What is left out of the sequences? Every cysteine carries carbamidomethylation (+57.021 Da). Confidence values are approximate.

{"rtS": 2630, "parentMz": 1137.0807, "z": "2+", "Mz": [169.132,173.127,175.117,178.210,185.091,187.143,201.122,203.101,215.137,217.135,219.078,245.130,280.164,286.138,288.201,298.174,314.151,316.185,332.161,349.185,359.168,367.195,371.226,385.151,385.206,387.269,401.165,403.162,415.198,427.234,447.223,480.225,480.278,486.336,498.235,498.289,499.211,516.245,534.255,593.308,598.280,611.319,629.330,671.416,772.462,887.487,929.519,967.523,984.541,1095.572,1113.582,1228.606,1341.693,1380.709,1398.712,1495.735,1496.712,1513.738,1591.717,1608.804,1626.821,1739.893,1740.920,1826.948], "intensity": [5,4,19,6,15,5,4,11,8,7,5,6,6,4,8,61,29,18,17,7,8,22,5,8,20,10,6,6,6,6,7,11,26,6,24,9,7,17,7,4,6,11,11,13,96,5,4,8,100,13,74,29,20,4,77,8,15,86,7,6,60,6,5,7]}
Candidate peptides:
- TTIMSIIN[Deamidated]GLDEPDTGQVVLR	99%
Formula: C97H165N25O35S | Bonds covered: 18 of 20 | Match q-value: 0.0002 | Protein: ABC transporter related (Fjoh_4996, A5F9X7) | Protein positions: 43-63 | Observed mass: 2272.147 Da | Residues the ladder does not order: G16-Q17
Peaks accounted for:
internal SI-CO	173.13
y1	175.12
b2-H2O	185.09
internal TI-CO	187.14
internal SI	201.12
b2	203.10
internal TI	215.14
internal IM-CO	217.14
internal MS	219.08
internal IM	245.13
internal IN[Deamidated]G	286.14
y2	288.20
b3-H2O	298.17
internal IMS-H2O	314.15
b3	316.19
internal IMS	332.16
y3	387.27
internal N[Deamidated]GLD	401.17
b4	447.22
y4	486.34
internal PDTGQ	499.21
b5-H2O	516.25
b5	534.26
internal PDTGQV	598.28
b6-H2O	629.33
y6	671.42
y7	772.46
y8	887.49
y9-NH3	967.52
y9	984.54
y10-H2O	1095.57
y10	1113.58
y11	1228.61
y12	1341.69
y13-H2O	1380.71
y13	1398.71
y14-H2O	1495.74
y14-NH3	1496.71
y14	1513.74
y15-H2O	1608.80
y15	1626.82
y16	1739.89
y17	1826.95

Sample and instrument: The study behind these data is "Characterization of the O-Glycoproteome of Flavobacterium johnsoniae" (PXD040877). The specimen is from Flavobacterium johnsoniae UW101. Conditions of this sample: strain: UW101; material: soluble fraction; extract: SDS-PAGE gel bands, trypsin digest. The protease here was trypsin. What were the spectra measured on? Orbitrap Fusion Lumos.